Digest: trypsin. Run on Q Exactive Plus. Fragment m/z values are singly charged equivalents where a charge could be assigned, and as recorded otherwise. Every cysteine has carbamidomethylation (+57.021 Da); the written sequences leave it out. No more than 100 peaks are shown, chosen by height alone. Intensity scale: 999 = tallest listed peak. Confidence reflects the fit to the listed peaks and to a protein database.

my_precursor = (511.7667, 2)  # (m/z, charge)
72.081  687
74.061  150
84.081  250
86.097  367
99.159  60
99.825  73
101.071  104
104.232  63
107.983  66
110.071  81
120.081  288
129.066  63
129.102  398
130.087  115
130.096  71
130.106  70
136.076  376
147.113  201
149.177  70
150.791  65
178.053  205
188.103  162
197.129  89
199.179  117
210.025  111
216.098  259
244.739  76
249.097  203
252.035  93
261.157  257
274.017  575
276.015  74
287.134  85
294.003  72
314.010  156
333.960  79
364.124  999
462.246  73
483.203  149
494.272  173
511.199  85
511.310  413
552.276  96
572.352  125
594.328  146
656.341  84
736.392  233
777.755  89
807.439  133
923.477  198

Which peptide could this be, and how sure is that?
* NTAIAAGYNK - almost certain, 99%

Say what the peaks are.
74.06: T immonium
84.08: K-NH3 immonium
86.10: L/I immonium
129.10: y1-H2O
130.09: y1-NH3
130.11: y1-H2O iso1
136.08: Y immonium
147.11: y1
188.10: a2
216.10: b2
261.16: y2
287.13: b3
552.28: y5
736.39: y7
807.44: y8

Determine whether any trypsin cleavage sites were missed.
There are none.

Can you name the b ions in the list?
b2 and b3.

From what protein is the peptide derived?
Oxidoreductase (SAMN05444388_102333, A0A1M5J1H7), residues 344 to 353.